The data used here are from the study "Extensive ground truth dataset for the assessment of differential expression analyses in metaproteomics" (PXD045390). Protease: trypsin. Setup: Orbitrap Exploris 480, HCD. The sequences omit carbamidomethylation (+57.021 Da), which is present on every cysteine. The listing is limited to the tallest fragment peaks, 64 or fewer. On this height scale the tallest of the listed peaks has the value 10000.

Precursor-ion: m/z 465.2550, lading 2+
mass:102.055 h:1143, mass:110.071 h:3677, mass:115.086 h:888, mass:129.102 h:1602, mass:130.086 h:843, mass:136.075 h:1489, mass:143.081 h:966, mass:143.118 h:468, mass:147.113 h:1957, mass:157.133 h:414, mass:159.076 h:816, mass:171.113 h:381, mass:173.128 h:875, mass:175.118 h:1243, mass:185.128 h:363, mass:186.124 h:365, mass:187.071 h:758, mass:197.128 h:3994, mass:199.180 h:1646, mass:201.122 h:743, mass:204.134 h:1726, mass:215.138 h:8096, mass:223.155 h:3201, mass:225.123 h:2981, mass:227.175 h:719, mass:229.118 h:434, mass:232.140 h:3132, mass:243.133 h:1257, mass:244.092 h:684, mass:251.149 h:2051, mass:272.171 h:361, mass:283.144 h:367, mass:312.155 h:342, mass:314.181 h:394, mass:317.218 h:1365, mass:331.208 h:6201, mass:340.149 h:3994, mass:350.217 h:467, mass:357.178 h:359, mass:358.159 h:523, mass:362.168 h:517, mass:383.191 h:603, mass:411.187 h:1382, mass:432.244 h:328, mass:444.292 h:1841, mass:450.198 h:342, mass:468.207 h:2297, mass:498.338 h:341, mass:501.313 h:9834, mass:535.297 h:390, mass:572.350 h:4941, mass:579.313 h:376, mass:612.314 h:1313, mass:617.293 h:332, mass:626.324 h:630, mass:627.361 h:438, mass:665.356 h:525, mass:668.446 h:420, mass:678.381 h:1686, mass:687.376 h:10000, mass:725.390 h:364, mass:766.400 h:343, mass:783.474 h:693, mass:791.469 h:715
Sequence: ELDAGIVGR [99%]
Mods: none
Molecular formula: C39H68N12O14
Theoretical neutral mass: 928.4978 Da
Error: -2.5 ppm
Explained intensity: 61%
Cleavages seen: 7 of 8
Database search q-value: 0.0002
Neutral mass: 928.495 Da
Residues whose order the peaks leave open: E1-L2
Peak identities:
- 102.055: a(1)
- 143.118: internal GI-CO
- 159.076: internal DA-CO
- 171.113: internal GI
- 175.118: y(1)
- 187.071: internal DA
- 201.122: internal LD-CO
- 215.138: a(2)
- 225.123: b(2)-H2O
- 229.118: internal LD
- 232.140: y(2)
- 243.133: b(2)
- 244.092: internal DAG
- 314.181: y(3)-NH3
- 331.208: y(3)
- 340.149: b(3)-H2O
- 357.178: internal LDAG
- 358.159: b(3)
- 411.187: b(4)-H2O
- 444.292: y(4)
- 468.207: b(5)-H2O
- 501.313: y(5)
- 572.350: y(6)
- 687.376: y(7)